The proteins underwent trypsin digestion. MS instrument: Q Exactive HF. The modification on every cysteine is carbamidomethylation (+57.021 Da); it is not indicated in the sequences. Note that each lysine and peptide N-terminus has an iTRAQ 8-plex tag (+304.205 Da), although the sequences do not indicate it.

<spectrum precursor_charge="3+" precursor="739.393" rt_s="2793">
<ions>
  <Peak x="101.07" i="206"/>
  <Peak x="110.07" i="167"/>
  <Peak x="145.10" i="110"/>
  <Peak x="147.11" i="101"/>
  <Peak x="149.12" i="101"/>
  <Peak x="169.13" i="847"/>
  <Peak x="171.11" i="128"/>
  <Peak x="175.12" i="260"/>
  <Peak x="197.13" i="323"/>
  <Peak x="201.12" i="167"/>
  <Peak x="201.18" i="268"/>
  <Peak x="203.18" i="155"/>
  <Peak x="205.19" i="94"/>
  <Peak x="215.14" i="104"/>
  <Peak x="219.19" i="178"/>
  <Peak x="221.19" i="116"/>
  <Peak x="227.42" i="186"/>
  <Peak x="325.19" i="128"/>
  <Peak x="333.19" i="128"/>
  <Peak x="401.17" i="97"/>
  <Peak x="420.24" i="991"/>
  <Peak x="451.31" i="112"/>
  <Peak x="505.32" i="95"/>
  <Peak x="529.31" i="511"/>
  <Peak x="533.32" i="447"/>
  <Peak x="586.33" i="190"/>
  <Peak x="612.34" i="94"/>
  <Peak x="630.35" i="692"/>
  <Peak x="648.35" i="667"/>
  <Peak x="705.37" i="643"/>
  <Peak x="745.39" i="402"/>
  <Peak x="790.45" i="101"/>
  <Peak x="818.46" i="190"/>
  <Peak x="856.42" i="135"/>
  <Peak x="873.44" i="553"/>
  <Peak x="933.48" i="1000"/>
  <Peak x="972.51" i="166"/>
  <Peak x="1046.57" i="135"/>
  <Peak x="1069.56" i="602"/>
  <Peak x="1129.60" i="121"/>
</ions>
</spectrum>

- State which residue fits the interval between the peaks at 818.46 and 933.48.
  A residue mass of 115.03, that of aspartate (D), matches the observed gap of 115.02.

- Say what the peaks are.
  Q immonium: 101.07
internal PV-CO: 169.13
internal GI: 171.11
y1: 175.12
internal PV: 197.13
internal LT: 215.14
internal PVQ: 325.19
y3: 333.19
internal N(+0.98)GID: 401.17
b1: 420.24
a2: 505.32
y5: 529.31
b2: 533.32
y6-H2O: 612.34
y6: 630.35
b3: 648.35
b4: 705.37
y7: 745.39
a5: 790.45
b5: 818.46
y8-NH3: 856.42
y8: 873.44
b6: 933.48
y9: 972.51
b7: 1046.57
y10: 1069.56
b8-H2O: 1129.60

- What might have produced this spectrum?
  1) DLN(+0.98)GIDLTPVQDTPVASR [99%]

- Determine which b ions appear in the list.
  b1, b2, b3, b4, b5, b6 and b7.

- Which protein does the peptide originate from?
  Axin interactor, dorsalization-associated protein (AIDA, A0A452DU64), residues 195 to 212; it is shared, with other genes numbering 3.